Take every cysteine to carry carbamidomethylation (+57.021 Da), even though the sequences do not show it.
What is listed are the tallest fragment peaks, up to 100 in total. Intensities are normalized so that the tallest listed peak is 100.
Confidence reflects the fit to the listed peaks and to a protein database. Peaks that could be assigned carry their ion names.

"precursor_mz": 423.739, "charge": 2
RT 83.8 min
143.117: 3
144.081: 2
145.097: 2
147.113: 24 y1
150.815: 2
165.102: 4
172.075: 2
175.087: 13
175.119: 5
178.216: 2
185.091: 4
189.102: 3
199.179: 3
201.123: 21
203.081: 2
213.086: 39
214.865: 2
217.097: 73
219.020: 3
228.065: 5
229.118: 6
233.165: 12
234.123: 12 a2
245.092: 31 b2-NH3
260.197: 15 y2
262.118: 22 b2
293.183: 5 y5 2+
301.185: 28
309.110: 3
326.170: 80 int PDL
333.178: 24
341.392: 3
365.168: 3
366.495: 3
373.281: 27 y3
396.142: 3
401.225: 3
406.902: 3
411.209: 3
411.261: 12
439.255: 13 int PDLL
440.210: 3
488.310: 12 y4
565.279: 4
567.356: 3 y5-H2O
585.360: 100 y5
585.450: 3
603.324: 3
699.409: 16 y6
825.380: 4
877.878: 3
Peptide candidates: {"FNPDLLK": "99%"}
Mods: none
Molecular formula: C40H63N9O11
Monoisotopic mass: 845.4647 Da
Matched intensity: 53%
Bonds covered: 6 of 6
Precursor neutral mass: 845.463 Da
Order taken from the database: none

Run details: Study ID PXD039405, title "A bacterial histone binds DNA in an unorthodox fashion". Conditions of this sample: organism: Bdellovibrio bacteriovorus; material: cells; extract: whole cell extract; method: Q Exactive, HCD, 120 min gradient. Enzyme: trypsin. Fragmented by HCD.